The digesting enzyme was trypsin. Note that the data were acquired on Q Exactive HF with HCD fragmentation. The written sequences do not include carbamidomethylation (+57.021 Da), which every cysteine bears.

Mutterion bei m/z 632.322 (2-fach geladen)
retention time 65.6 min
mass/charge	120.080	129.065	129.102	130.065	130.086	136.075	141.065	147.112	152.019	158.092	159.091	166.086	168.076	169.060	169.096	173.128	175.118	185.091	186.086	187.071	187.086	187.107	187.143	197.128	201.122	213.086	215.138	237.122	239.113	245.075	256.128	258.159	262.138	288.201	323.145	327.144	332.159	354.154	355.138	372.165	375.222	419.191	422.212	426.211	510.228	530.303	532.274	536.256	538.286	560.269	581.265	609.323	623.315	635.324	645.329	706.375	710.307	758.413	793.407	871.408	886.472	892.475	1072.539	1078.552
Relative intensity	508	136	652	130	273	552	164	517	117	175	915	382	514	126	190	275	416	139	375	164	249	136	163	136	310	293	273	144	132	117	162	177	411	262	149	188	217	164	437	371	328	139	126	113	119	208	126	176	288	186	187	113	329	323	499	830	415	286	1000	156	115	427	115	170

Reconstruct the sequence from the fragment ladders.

Precursor m/z = 632.322, charge = 2+, neutral mass = 1262.629 Da.

y series, reading in from the C-terminus, initial value water plus a proton (19.018):
y1 147.112: +128.094 = K
y2 262.138: +115.026 = D
y3 375.222: +113.084 = L/I
y4 538.286: +163.064 = Y
y5 609.323: +71.037 = A
y6 706.375: +97.052 = P
y7 793.407: +87.032 = S
y8 892.475: +99.068 = V
y9 1078.552: +186.077 = W
Step from the final y ion to the whole peptide (MH+): 185.08 = a gap, perhaps A + N, or G + Q

b series (read from the N-terminus; start 1.007, a proton):
b2 186.086: +185.079 = a gap, perhaps A + N, or G + Q
b3 372.165: +186.079 = W

These singly charged ions give only part of the sequence: <185.079>WVSPAYLDK. Any L could be I.

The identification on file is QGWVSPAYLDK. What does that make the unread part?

QG weighs 185.080, for the gap of 185.079.
Calculated mass 1262.630 Da; observed 1262.629 Da.

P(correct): 0.99
What each peak is:
y1-H2O 129.10
y1-NH3 130.09
imm(Y) 136.08
y1 147.11
a2 158.09
imm(W) 159.09
b2-H2O 168.08
b2-NH3 169.06
internal PA 169.10
internal SP 185.09
b2 186.09
internal VS 187.11
internal SPA 256.13
y2 262.14
internal PAY 332.16
b3-H2O 354.15
b3-NH3 355.14
b3 372.17
y3 375.22
internal SPAY 419.19
y4 538.29
internal PAYLD 560.27
y5 609.32
precursor-H2O++ 623.32
y6 706.38
y7 793.41
b8-H2O 871.41
y8 892.48
y9 1078.55